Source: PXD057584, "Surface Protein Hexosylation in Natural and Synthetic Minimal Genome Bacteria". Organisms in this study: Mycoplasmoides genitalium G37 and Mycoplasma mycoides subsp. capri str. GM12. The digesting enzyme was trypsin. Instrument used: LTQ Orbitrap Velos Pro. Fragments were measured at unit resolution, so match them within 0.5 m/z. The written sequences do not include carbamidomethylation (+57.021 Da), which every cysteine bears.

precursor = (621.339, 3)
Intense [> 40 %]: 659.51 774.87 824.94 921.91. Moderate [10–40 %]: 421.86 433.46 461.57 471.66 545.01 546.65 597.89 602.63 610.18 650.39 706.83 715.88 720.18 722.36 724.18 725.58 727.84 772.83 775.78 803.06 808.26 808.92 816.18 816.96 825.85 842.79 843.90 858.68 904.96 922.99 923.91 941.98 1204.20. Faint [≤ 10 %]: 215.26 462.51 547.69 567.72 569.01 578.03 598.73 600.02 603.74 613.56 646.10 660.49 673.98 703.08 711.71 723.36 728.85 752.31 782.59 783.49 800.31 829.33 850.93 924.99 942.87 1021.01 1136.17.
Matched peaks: 433.46 (y4); 546.65 (y5 +L); 774.87 (y7 +DL); 921.91 (y8 +F); 461.57 (y8^2); 1021.01 (y9 +V); 215.26 (b2 +TI); 842.79 (b8); 941.98 (b9 +V); 471.66 (b9^2); 545.01 (b10^2 +F); 602.63 (b11^2 +D); 715.88 (b13^2 +LL); 808.26 (b15^2 +NA); 858.68 (b16^2 +T); 711.71 (b7-17); 706.83 (b13-18^2); 547.69 (y5 13C); 775.78 (y7 13C); 922.99 (y8 13C); 942.87 (b9 13C)
Possible peptides:
1. TISANQLNVFDLLNATK, 0.99
Mods: none | Chemical formula: C82H136N22O27 | Cleavages seen: 9 of 16 | Protein: Large ribosomal subunit protein uL4 (rplD, P61065) | Residues: 176-192 | Measured neutral mass: 1860.995 Da | Order not fixed by the main ion series: T1-I2, S3-N8, N14-A15